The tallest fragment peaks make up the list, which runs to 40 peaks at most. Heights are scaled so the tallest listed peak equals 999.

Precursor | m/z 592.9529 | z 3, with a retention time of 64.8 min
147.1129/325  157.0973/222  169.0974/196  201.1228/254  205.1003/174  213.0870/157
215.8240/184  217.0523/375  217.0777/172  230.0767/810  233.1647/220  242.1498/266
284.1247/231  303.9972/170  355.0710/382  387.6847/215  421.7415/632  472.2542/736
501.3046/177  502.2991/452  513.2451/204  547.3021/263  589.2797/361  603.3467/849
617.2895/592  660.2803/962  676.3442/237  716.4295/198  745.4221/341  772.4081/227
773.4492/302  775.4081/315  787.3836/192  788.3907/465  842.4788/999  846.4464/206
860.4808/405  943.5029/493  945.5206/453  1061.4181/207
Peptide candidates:
  DIHFM[Oxidation]PC[Carbamidomethyl]SGLTGANLK	0.65
  DIHFM[Oxidation]PC[Carbamidomethyl]SGLTGANIK	0.35
Observed mass: 1775.837 Da
Interpreted peaks for the first candidate: 147.1129 y1 +K, 502.2991 y5, 603.3467 y6 +T, 716.4295 y7 +L, 773.4492 y8 +G, 860.4808 y9 +S, 513.2451 b4, 660.2803 b5 +M[Oxidation], 1061.4181 b9, 842.4788 y9-H2O, 421.7415 y9-H2O^2, 201.1228 a2
Apparently also in the isolation window: GALPAVEPFQR (2+), giving 242.1498 b3, 547.3021 y4, 676.3442 y5, 775.4081 y6, 846.4464 y7, 943.5029 y8

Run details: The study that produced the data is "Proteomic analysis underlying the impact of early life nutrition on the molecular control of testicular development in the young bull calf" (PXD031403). This one is from Bos taurus. Conditions of this sample: material: testes parenchyma. Protease: trypsin. For these measurements the instrument was Q Exactive and fragmentation was done by HCD.